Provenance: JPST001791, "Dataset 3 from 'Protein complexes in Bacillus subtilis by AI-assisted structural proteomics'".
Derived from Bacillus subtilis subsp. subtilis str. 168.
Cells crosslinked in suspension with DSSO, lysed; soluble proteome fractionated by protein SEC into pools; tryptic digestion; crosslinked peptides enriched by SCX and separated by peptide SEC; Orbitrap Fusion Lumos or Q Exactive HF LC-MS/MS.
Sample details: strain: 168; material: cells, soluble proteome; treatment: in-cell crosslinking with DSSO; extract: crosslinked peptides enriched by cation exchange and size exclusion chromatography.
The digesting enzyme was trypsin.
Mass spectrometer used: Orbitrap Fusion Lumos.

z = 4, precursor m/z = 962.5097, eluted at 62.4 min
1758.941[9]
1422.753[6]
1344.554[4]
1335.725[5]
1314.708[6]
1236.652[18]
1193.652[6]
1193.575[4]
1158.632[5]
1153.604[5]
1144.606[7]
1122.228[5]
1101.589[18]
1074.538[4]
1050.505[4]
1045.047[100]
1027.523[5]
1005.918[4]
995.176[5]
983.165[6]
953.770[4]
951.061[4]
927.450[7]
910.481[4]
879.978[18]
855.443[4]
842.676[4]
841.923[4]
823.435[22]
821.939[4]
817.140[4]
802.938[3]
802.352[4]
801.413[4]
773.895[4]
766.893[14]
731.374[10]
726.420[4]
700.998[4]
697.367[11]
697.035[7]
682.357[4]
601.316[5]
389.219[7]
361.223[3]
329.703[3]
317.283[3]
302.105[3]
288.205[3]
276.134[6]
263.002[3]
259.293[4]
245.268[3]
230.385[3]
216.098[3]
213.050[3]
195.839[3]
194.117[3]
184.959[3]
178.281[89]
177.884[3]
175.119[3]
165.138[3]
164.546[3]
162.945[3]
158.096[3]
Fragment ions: 175.12 = y_1 | 927.45 = y_9 | 1236.65 = y_12 | 1335.73 = y_13 | 1422.75 = y_14 | 1045.05 = y_21^2 | 697.04 = y_21^3 | 1101.59 = y_22^2 | 1193.65 = y_24^2 | 1153.60 = y_35^3 | 276.13 = b_3 | 389.22 = b_4 | 1144.61 = b_12 | 601.32 = b_13^2 | 1314.71 = b_14 | 731.37 = b_15^2 | 766.89 = b_16^2 | 823.44 = b_17^2 | 1758.94 = b_18 | 879.98 = b_18^2 | 1027.52 = b_11-H2O | 361.22 = a_4 | 697.37 = y_21^3+i
Peptide call: GAFLPSKGESAVGLM(+15.99)ALIPQAADALSVPVIAAGGMIDHR
Assignment confidence: probable
Modifications: oxidation on M15; Chemical formula: C170H280N46O51S2; Calculated mass: 3846.0172 Da; Precursor mass error: -1.9 ppm; Explained intensity: 55%; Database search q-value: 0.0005; From protein: Probable nitronate monooxygenase (yrpB, O05413); Position in protein: 180-218; Species: Bacillus subtilis; Order taken from the database: G1-F3, P5-V12, P19-L25, P28-I30, A31-H38